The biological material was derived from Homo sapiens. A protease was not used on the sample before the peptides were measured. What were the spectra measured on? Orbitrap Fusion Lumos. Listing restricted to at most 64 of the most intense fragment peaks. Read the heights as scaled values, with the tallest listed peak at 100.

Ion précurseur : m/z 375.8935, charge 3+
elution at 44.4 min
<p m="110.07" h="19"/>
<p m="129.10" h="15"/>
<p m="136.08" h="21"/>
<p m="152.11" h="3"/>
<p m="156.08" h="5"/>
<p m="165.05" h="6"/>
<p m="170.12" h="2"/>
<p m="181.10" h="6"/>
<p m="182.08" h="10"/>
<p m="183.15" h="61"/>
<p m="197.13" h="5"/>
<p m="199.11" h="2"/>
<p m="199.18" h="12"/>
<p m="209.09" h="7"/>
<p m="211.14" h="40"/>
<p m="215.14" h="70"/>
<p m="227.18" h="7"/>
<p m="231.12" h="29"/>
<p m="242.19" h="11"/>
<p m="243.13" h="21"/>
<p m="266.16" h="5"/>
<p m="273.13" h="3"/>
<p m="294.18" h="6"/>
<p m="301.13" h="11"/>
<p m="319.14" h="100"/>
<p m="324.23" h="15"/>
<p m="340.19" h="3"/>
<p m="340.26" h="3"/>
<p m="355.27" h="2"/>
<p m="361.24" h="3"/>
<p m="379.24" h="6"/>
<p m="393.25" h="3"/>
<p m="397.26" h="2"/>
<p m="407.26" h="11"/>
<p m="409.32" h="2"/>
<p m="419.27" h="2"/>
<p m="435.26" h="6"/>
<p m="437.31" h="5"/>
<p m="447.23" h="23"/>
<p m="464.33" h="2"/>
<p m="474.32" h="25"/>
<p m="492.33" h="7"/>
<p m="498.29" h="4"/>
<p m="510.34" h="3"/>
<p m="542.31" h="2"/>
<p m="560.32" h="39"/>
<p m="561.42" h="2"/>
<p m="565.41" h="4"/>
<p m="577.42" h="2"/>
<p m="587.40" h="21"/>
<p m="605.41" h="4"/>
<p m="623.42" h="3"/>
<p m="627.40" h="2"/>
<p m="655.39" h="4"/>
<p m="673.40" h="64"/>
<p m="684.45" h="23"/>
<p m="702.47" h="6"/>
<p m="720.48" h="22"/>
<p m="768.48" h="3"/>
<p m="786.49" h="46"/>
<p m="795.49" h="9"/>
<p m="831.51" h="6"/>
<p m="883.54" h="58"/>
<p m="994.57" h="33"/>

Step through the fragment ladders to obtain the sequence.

Precursor m/z = 375.8935, charge = 3+, neutral mass = 1124.659 Da.

Start at 19.018 (water plus a proton) and follow the y series from the C-terminus:
y1 182.08: +163.06 = Y
y2 319.14: +137.06 = H
y3 447.23: +128.09 = K
y4 560.32: +113.09 = L/I
y5 673.40: +113.08 = L/I
y6 786.49: +113.09 = L/I
y7 883.54: +97.05 = P
From the final y ion to the whole peptide (MH+): 242.13 = a gap that could be E + L/I, or K + N

Take a proton (1.007) as the start and read the b series from the N-terminus:
b2 243.13: +242.12 = a gap that could be E + L/I, or K + N
b3 340.19: +97.06 = P

Sequence with mass gaps: [242.12 Da]PLLLKHY. Each L may be isoleucine.

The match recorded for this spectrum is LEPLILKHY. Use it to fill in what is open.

LE accounts for the 242.12 gap (calc. 242.127).
Peptide mass: 1124.659 Da (calculated).

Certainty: secure
Marked peaks: 182.08 = y1+ | 319.14 = y2+ | 447.23 = y3+ | 560.32 = y4+ | 673.40 = y5+ | 786.49 = y6+ | 883.54 = y7+ | 243.13 = b2+ | 340.19 = b3+ | 301.13 = y2-H2O+ | 542.31 = y4-H2O+ | 994.57 = y8-H2O+ | 435.26 = b4-H2O+ | 215.14 = a2+ | 183.15 = int PL-CO | 199.18 = int LI-CO | 211.14 = int PL | 227.18 = int LI | 242.19 = int LK | 266.16 = int KH | 324.23 = int PLI | 340.26 = int LIL | 355.27 = int ILK | 379.24 = int LKH | 437.31 = int PLIL | 492.33 = int ILKH | 565.41 = int PLILK | 702.47 = int PLILKH | 110.07 = imm. H | 136.08 = imm. Y